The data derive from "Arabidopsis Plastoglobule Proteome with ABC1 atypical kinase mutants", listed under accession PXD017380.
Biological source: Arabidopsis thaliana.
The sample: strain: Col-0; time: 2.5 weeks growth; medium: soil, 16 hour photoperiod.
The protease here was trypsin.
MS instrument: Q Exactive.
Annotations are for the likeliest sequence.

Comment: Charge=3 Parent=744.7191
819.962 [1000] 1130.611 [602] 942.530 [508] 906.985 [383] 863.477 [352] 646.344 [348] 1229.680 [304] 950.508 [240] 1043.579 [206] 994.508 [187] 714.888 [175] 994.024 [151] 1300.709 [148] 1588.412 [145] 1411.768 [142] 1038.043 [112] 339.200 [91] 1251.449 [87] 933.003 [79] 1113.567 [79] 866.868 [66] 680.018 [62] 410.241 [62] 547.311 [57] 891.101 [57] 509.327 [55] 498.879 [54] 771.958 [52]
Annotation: 819.96 is y16++, 1130.61 is y11, 942.53 is y9, 906.99 is y18++, 863.48 is y17++, 646.34 is y6, 1229.68 is y12, 950.51 is y19++, 1043.58 is y10, 714.89 is y14++, 994.02 is y20++, 1300.71 is y13, 410.24 is internal PIQA
Candidates:
- ASSSSSSPIQAVSTPAKPETATK: 99%
Mods: none
Calculated monoisotopic mass: 2231.1281 Da
Precursor mass error: +3.3 ppm
Backbone bonds with an ion: 12 of 22
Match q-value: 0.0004
Order not fixed by the main ion series: A1-S3, P8-I9, P15-K17, P18-K23